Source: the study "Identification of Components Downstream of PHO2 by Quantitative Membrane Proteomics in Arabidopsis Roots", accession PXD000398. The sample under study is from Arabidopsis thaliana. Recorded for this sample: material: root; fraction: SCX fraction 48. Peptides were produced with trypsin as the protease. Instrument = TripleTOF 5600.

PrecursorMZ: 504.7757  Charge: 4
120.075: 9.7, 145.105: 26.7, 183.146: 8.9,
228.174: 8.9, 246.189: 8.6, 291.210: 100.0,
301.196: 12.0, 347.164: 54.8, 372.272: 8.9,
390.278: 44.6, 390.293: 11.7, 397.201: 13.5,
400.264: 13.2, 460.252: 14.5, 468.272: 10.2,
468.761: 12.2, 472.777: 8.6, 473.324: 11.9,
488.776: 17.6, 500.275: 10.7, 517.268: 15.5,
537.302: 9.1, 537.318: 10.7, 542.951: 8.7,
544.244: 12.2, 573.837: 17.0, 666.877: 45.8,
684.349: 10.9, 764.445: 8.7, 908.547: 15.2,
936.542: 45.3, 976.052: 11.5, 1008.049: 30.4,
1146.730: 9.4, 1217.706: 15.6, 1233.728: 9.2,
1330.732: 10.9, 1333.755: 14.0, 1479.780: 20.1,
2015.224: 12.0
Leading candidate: [iTRAQ4plex]-SDIGFK[iTRAQ4plex]PLADM[Oxidation]M[Oxidation]VK[iTRAQ4plex] - 99%
Elemental formula: C81[13C]9H150N19[15N]3O25S2 | Monoisotopic mass: 2015.0797 Da | Cleavages seen: 10 of 13
Interpreted peaks:
291.210,y1
347.164,b2
372.272,y2-H2O
390.278,y2
460.252,b3
488.776,parent-CH4SO++++
500.275,parent-H2O++++
517.268,b4
537.318,y3
544.244,int(PLADM[Oxidation])
573.837,b8++
666.877,b10++
684.349,y4
936.542,b6
1217.706,b9
1479.780,b11